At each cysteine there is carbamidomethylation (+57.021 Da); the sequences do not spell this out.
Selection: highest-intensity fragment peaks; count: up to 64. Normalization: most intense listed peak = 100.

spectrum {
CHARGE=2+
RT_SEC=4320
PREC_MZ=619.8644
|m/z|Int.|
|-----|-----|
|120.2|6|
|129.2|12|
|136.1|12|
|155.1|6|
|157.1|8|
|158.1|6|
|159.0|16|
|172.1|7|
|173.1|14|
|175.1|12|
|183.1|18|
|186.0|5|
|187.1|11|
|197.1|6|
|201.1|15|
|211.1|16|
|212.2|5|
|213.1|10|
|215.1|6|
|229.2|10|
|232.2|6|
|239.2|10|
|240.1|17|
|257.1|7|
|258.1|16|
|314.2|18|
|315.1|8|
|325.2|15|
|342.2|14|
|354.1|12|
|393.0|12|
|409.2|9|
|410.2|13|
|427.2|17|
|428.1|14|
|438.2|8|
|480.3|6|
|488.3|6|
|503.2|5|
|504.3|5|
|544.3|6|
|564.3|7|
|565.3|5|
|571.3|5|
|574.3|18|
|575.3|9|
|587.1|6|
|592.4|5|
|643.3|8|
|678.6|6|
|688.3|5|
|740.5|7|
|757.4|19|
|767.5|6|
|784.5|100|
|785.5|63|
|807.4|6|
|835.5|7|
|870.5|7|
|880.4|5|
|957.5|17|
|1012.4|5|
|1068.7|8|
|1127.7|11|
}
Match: GLGGGLPLAAVTGR
Est. probability: 0.99
Mods: none
Calculated monoisotopic mass: 1237.7143 Da
Intensity explained: 41%
Bonds covered: 8 of 13
Protein: (S)-3-amino-2-methylpropionate transaminase (gabT, A0R6V5)
Residues: 296-309
Order taken from the database: G1-L2, P7-L8, V11-T12
Fragment matches: 157.1 is y1-H2O+, 175.1 is y1+, 215.1 is y2-NH3+, 232.2 is y2+, 257.1 is a4+, 314.2 is a5+, 342.2 is b5+, 393.0 is y8++, 427.2 is a6+, 503.2 is y5+, 574.3 is y6+, 575.3 is y6+ isotope, 767.5 is y8-NH3+, 784.5 is y8+, 785.5 is y8+ isotope, 807.4 is b10+, 1068.7 is y12+

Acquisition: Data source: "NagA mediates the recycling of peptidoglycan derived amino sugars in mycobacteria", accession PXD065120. The sample under study is from Mycolicibacterium smegmatis. The sample: material: whole cells; medium: Middlebrook 7H9; time: mid-exponential phase (OD600 0.8); genotype: nagA deletion mutant. Proteolysis was carried out with trypsin. These spectra were measured on Orbitrap Fusion. Expect fragment mass errors of up to 0.5 m/z.